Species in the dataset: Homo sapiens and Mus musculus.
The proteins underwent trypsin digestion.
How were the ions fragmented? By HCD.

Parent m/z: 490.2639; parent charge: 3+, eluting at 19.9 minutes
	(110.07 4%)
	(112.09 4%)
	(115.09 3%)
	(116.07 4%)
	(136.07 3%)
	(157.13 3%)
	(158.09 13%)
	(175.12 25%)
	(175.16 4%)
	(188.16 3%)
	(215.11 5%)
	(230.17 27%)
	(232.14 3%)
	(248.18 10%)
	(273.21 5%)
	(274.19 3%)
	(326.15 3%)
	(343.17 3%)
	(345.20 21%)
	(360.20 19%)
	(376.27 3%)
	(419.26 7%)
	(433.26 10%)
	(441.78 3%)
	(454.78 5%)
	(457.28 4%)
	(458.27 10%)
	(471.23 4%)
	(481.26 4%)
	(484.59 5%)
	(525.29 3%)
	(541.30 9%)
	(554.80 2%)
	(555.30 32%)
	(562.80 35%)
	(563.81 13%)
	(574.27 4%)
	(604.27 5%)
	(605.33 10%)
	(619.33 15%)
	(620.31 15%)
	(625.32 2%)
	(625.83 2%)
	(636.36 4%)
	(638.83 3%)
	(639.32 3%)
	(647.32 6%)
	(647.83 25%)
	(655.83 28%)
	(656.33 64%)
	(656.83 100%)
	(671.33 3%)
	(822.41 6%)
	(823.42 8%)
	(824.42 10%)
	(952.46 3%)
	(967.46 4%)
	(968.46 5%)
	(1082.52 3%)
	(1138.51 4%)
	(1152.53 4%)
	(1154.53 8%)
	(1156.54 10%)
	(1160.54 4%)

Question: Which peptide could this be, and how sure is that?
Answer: (tmt)-DYK(tmt)DEQGR
Estimated confidence: secure
Competing matches: none

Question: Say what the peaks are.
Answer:
imm(R-NH3)	112.09
imm(Y)	136.07
y1-NH3	158.09
y1	175.12
y2-NH3	215.11
cleaved tag	230.17
y2	232.14
y3-NH3	343.17
b1	345.20
y3	360.20
b3++	433.26
y4-H2O	471.23
y6++	481.26
precursor-NH3+++	484.59
b5++	555.30
y7++	562.80
y5	604.27
b6++	619.33
internal YK(tmt)D	636.36
b7-H2O++	638.83
b7-NH3++	639.32

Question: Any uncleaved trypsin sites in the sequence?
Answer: 1, after K3.